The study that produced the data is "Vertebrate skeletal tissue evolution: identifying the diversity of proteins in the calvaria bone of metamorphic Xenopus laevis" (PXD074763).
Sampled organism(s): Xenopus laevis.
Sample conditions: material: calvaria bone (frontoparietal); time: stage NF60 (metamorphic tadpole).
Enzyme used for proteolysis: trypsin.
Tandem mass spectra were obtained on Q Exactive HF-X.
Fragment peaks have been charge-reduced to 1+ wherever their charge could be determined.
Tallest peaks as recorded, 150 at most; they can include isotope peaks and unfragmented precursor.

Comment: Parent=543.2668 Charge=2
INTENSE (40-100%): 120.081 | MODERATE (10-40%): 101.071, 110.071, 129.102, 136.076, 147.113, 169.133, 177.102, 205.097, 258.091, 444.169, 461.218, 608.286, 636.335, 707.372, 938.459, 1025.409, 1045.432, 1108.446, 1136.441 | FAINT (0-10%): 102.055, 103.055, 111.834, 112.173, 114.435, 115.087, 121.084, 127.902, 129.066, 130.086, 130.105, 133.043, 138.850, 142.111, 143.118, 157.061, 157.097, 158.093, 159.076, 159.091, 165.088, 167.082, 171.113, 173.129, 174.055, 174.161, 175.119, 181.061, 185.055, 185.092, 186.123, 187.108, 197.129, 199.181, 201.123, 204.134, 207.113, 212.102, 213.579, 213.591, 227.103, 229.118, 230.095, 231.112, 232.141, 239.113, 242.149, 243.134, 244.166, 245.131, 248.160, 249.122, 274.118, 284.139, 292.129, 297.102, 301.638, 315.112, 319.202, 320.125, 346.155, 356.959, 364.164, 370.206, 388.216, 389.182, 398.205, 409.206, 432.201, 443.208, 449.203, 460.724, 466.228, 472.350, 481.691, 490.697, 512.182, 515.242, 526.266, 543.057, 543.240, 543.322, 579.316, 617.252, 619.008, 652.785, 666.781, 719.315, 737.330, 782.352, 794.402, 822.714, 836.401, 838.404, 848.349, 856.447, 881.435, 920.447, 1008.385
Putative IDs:
1) FGSSAGLW[Dioxidation]TK | probable, 90%
Mods: dioxidation on W8
Chemical formula: C49H72N12O16
Precursor error: +0.1 ppm
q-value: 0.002
Neutral mass: 1084.519 Da
Order not fixed by the main ion series: none
Identified fragments: 120.081 -> immonium F, 461.218 -> y9-NH3(2+), 129.102 -> y1-H2O, 205.097 -> b2, 636.335 -> y5, 147.113 -> y1, 938.459 -> y9, 707.372 -> y6, 177.102 -> a2, 101.071 -> internal-AG-CO, 794.402 -> y7, 159.091 -> immonium W, 466.228 -> y3, 881.435 -> y8, 121.084 -> immonium F M+1, 130.086 -> y1-NH3, 248.160 -> y2, 449.203 -> y3-NH3, 129.066 -> internal-AG, 920.447 -> y9-H2O, 130.105 -> y1-H2O M+1, 171.113 -> internal-GL, 579.316 -> y4, 274.118 -> b3-H2O, 292.129 -> b3, 143.118 -> internal-GL-CO, 242.149 -> internal-AGL, 460.724 -> y9-H2O(2+), 389.182 -> internal-GLW[Dioxidation], 159.076 -> internal-SA, 320.125 -> internal-W[Dioxidation]T